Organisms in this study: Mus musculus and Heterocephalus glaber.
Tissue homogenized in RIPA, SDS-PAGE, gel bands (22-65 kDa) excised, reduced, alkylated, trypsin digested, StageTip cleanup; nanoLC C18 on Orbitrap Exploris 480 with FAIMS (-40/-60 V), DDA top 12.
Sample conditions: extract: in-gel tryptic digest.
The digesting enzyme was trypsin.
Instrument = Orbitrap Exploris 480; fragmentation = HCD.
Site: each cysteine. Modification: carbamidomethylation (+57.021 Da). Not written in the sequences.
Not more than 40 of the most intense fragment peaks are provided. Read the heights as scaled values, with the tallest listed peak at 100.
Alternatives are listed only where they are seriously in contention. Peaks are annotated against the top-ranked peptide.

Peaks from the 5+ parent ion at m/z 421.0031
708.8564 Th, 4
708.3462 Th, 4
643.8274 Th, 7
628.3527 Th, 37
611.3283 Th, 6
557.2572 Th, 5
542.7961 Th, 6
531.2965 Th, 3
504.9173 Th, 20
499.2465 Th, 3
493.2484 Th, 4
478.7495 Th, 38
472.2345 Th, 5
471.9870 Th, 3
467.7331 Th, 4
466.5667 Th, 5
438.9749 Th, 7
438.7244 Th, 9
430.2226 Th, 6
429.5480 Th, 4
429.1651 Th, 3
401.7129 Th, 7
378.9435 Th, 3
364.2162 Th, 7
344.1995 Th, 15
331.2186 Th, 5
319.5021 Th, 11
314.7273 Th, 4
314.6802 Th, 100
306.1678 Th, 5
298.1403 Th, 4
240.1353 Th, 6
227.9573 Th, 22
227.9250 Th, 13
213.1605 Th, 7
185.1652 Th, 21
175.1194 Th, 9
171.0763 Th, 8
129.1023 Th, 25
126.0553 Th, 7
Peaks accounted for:
mz,ion
175.1194,y1+
344.1995,y5++
401.7129,y6++
430.2226,y7++
478.7495,y8++
319.5021,y8+++
542.7961,y9++
643.8274,y11++
429.5480,y11+++
708.3462,y12++
504.9173,y13+++
429.1651,internal PESD
557.2572,internal PESDK
Best match: ESDEKPESDKPGDNIRER
Probability: 0.99
Modified residues: none
Elemental formula: C84H137N27O36
Precursor error: +3.4 ppm
Matched intensity: 29%
Bonds covered: 9 of 17
Neutral mass: 2099.979 Da